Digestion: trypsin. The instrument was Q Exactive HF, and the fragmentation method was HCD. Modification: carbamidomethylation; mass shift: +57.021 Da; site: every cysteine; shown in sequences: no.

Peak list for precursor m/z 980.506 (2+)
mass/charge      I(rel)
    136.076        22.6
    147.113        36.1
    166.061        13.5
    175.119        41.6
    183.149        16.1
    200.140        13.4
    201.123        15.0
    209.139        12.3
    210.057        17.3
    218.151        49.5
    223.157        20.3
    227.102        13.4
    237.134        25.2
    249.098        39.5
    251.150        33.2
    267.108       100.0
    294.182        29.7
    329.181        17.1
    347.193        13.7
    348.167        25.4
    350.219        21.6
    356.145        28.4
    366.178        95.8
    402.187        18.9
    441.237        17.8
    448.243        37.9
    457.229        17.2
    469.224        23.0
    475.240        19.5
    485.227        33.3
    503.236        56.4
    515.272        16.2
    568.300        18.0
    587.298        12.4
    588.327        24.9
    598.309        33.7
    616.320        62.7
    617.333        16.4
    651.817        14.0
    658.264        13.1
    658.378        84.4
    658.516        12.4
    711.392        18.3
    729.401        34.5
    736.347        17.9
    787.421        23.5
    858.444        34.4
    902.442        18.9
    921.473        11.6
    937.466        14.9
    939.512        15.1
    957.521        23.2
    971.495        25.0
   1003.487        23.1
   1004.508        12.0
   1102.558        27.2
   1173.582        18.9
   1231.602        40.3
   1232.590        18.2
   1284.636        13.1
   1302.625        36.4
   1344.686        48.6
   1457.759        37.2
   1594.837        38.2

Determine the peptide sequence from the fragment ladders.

Neutral mass 1958.997 Da (precursor m/z 980.506, 2+).

From the C-terminus, the y series, with water plus one proton (19.018) as its origin:
y1 147.113: +128.095 = K
y2 218.151: +71.038 = A
y3 347.193: +129.042 = E
y4 448.243: +101.050 = T
y6 658.378: +210.135 = a gap, perhaps L/I + P
y7 787.421: +129.043 = E
y8 902.442: +115.021 = D
y9 1003.487: +101.045 = T
y10 1102.558: +99.071 = V
y11 1231.602: +129.044 = E
y12 1344.686: +113.084 = L/I
y13 1457.759: +113.073 = L/I
y14 1594.837: +137.078 = H
Remainder from the last y ion to MH+: 365.17 = unidentified residues

The b-ion series, read from the N-terminus, with a start of 1.007 (one proton):
b2 267.108: +266.101 = a gap, perhaps E + H
b3 366.178: +99.070 = V
b4 503.236: +137.058 = H
b5 616.320: +113.084 = L/I
b6 729.401: +113.081 = L/I
b7 858.444: +129.043 = E
b8 957.521: +99.077 = V
b10 1173.582: +216.061 = a gap, perhaps D + T, or E + S
b11 1302.625: +129.043 = E

What the steps support is <gap 266.101>VHLLEVTDE<gap 210.135>TEAK; they leave the rest open. L = Leu or Ile.

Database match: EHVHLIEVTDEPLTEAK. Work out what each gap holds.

EH weighs 266.102, for the gap of 266.101.
PL weighs 210.137, for the gap of 210.135.
Total: 1958.995 Da calculated, 1958.997 Da from the precursor.

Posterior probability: 0.99
Ion assignments: 147.113: y1, 200.140: y2-H2O, 201.123: y2-NH3, 209.139: int(HV-CO), 218.151: y2, 223.157: int(HL-CO), 227.102: int(EP), 237.134: int(HV), 249.098: b2-H2O, 251.150: int(HL), 267.108: b2, 329.181: y3-H2O, 347.193: y3, 348.167: b3-H2O, 350.219: int(VHL), 366.178: b3, 441.237: int(EPLT), 448.243: y4, 475.240: a4, 485.227: b4-H2O, 503.236: b4, 587.298: b10^2+, 588.327: a5, 598.309: b5-H2O, 616.320: b5, 651.817: b11^2+, 658.378: y6, 711.392: b6-H2O, 729.401: b6, 787.421: y7, 858.444: b7, 902.442: y8, 939.512: b8-H2O, 957.521: b8, 971.495: precursor-H2O^2+, 1003.487: y9, 1102.558: y10, 1173.582: b10, 1231.602: y11, 1284.636: b11-H2O, 1302.625: b11, 1344.686: y12, 1457.759: y13, 1594.837: y14